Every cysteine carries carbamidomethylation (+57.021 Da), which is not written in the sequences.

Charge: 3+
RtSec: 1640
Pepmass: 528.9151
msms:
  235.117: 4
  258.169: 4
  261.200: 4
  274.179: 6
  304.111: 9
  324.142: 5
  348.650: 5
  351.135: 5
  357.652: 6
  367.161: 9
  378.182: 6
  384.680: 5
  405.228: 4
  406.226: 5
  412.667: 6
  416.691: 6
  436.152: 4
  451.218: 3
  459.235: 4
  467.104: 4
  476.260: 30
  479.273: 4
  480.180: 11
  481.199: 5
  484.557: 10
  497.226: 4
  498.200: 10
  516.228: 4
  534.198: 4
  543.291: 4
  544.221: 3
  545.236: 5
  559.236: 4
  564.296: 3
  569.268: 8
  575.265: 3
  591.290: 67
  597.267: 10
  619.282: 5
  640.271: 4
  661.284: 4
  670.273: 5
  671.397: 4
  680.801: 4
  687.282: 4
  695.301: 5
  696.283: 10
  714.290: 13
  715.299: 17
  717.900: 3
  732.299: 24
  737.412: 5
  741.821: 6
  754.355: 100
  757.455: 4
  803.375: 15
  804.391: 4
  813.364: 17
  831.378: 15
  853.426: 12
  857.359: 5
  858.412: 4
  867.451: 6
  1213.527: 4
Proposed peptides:
#1 HPHGDTSVYDAMVR (confidence 99%)
Chemical formula: C67H101N21O22S
Precursor error: +5.3 ppm
Matched intensity: 56%
Bond coverage: 7 of 13
From protein: DNA gyrase subunit A (gyrA, A0A1J7BSC7)
Specificity: one end was not made by the enzyme
Order not fixed by the main ion series: H1-P2, H3-D5, T6-S7, M12-R14
Ion assignments: [(235.117, "b2"), (304.111, "int DTS"), (357.652, "b7-18^2"), (405.228, "y3"), (451.218, "int TSVY"), (459.235, "y4-17"), (476.260, "y4"), (516.228, "a5"), (544.221, "b5"), (591.290, "y5"), (714.290, "b7-18"), (732.299, "b7"), (754.355, "y6"), (803.375, "a8"), (813.364, "b8-18"), (831.378, "b8"), (853.426, "y7")]

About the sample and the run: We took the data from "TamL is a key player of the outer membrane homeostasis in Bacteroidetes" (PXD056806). Species sampled: Flavobacterium johnsoniae. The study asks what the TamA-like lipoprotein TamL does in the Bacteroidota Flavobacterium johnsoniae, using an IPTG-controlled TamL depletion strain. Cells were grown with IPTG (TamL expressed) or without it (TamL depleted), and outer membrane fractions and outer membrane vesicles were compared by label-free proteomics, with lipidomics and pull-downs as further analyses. The sample: medium: CYE medium. Digestion of the proteins employed trypsin. Data acquired on timsTOF Pro.